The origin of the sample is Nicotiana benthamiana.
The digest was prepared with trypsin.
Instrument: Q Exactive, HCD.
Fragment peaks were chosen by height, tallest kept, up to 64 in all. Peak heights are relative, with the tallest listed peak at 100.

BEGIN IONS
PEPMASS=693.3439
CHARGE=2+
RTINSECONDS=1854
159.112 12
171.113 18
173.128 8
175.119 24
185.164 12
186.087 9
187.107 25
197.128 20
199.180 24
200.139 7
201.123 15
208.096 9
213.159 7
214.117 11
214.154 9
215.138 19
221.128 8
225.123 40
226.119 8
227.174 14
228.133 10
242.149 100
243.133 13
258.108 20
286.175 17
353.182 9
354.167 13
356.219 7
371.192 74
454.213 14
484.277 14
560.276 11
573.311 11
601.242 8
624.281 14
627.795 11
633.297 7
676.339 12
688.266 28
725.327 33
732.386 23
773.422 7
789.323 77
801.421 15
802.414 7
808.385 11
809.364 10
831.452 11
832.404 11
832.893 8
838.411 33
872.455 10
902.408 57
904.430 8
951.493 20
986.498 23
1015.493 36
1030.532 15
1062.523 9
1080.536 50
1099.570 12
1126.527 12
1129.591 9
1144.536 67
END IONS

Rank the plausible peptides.
- LQELLTSM[Oxidation]C[Carbamidomethyl]FK	99%

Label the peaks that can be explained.
242.15 = b2, 789.32 = y6, 371.19 = b3, 1144.54 = y9, 902.41 = y7, 1080.54 = y9-CH4SO, 225.12 = b2-NH3, 1015.49 = y8, 838.41 = y7-CH4SO, 725.33 = y6-CH4SO, 199.18 = internal-LL-CO, 197.13 = internal-LT-H2O, 951.49 = y8-CH4SO, 258.11 = internal-QE, 215.14 = internal-LT, 227.17 = internal-LL, 454.21 = y3, 484.28 = b4, 624.28 = y5-CH4SO, 243.13 = internal-EL, 354.17 = b3-NH3, 1126.53 = y9-H2O, 627.80 = y10-H2O²⁺, 353.18 = b3-H2O, 214.15 = a2, 601.24 = y4, 356.22 = internal-ELL

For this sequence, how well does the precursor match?
That is an error of +0.1 ppm, since the calculated m/z is 693.3438.

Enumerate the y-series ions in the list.
y3, y4, y6, y7, y8 and y9.